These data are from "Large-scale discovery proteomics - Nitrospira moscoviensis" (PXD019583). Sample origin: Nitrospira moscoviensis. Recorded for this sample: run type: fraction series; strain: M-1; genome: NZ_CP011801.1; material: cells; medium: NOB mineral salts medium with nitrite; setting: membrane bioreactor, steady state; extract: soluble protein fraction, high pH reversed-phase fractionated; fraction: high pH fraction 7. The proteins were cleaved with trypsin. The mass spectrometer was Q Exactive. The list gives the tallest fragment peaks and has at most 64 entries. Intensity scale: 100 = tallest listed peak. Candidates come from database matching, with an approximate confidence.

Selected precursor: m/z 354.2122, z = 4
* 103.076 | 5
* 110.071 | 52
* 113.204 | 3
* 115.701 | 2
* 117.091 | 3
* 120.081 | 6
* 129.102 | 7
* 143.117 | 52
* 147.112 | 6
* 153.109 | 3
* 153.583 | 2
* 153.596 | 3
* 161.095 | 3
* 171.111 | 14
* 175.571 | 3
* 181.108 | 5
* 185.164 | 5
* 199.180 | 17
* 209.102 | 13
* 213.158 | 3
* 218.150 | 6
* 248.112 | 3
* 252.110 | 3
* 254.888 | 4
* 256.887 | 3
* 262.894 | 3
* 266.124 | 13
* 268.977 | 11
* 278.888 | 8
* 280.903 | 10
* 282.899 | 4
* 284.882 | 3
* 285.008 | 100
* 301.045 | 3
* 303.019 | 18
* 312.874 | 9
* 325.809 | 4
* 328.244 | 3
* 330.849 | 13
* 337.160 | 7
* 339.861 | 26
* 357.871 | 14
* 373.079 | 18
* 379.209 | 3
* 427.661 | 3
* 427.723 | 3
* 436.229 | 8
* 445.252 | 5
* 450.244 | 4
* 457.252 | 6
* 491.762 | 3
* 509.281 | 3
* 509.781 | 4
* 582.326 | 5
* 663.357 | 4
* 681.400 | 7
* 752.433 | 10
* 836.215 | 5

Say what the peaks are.
147.112 [y1], 218.150 [y2], 582.326 [y5], 681.400 [y6], 752.433 [y7], 445.252 [y8++], 509.281 [y10++], 339.861 [y10+++], 171.111 [b2], 129.102 [y1-H2O], 143.117 [a2], 266.124 [int(GAH)], 337.160 [int(GAHA)], 379.209 [int(LGAH)], 436.229 [int(LNHA)], 110.071 [H immonium], 509.781 [y10++ M+1]

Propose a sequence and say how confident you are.
  AVLLGAHAVLNHAK (near certain)

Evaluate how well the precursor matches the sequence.
Against the calculated m/z of 354.2136, the error is -3.9 ppm.

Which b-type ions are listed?
b2.